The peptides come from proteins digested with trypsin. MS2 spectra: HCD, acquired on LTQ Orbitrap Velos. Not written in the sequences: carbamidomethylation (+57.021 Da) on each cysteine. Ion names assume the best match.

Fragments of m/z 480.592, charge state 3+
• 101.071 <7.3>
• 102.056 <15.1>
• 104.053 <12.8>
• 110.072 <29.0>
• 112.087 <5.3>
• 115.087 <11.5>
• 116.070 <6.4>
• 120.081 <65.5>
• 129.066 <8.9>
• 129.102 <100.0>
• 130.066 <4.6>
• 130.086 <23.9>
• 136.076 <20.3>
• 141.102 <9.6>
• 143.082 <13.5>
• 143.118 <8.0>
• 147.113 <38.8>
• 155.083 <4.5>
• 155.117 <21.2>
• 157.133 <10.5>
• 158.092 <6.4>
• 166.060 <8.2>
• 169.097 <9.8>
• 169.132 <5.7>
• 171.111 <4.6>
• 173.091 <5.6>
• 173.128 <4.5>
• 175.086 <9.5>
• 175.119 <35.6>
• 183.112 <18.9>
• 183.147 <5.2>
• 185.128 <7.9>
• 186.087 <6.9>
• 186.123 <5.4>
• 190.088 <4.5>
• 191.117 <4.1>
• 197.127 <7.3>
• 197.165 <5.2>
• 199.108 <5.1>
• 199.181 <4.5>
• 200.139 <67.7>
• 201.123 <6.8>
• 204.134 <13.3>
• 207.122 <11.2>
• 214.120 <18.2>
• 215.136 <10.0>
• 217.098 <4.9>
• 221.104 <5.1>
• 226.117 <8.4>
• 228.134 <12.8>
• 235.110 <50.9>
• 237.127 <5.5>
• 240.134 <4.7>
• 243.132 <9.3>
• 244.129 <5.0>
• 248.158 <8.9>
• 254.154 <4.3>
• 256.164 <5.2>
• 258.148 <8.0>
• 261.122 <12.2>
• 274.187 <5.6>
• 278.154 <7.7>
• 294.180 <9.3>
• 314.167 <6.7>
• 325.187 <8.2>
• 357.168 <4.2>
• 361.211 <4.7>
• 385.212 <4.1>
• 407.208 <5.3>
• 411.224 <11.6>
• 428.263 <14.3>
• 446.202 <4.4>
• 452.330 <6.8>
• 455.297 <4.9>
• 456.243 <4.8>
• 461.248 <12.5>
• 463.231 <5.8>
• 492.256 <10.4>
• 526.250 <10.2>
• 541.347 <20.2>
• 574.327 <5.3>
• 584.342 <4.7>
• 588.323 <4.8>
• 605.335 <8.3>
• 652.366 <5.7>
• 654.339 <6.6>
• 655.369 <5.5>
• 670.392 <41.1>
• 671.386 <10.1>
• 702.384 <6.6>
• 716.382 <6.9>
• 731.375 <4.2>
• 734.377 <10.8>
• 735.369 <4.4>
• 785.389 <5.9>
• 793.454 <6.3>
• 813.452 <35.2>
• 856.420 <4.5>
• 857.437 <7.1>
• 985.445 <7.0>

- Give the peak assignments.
  E immonium (102.056); M immonium (104.053); y2-NH3²⁺ (116.070); y1-H2O (129.102); y1-NH3 (130.086); Y immonium (136.076); y1 (147.113); b2-NH3 (183.112); b2 (200.139); AAA internal (214.120); y2 (248.158); b3-NH3 (254.154); AAL internal (256.164); ALE internal (314.167); b4-NH3 (325.187); y3 (411.224); AMKD internal (446.202); b5 (455.297); y4 (526.250); b6 (584.342); y5 (654.339); b7 (655.369); y6 (785.389); y7 (856.420)

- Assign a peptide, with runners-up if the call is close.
  * KAAALEAMKDYTK (prob. 0.99)